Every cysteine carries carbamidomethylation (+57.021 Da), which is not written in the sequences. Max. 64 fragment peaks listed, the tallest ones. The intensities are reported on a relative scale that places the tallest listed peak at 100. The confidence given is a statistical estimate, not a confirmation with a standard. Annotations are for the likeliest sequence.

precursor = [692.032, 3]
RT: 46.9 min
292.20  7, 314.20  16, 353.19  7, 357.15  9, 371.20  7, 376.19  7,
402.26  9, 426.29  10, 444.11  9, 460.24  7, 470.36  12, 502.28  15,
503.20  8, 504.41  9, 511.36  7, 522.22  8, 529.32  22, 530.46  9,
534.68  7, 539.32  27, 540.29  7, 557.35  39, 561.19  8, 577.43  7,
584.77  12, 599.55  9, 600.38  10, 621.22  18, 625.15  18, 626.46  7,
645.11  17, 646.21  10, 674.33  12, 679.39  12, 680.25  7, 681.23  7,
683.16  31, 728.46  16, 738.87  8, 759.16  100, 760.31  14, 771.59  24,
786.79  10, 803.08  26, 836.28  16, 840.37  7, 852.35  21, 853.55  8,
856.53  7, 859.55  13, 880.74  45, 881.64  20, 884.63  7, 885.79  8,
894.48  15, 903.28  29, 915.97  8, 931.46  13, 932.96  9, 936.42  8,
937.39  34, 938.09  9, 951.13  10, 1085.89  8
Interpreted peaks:
502.28 y4
738.87 y13^2
803.08 y14^2
903.28 y16^2
470.36 b4
771.59 b7
884.63 b8
786.79 b14^2
557.35 b15^3
728.46 y6-NH3
856.53 a8
Candidate: LRAEETALSNLMSRPVMR 0.90
Chemical formula: C86H152N28O27S2; Theoretical neutral mass: 2073.0823 Da; Explained intensity: 21%; Cleavages seen: 7 of 17; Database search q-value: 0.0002; From protein: Exodeoxyribonuclease 7 large subunit (xseA, U1F9F7); Neutral mass: 2073.074 Da

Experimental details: Material from Cutibacterium granulosum DSM 20700 was analysed. The protein sample was treated with trypsin for digestion. These are CID spectra acquired on Orbitrap Fusion Lumos. Fragment tolerance: 0.5 m/z.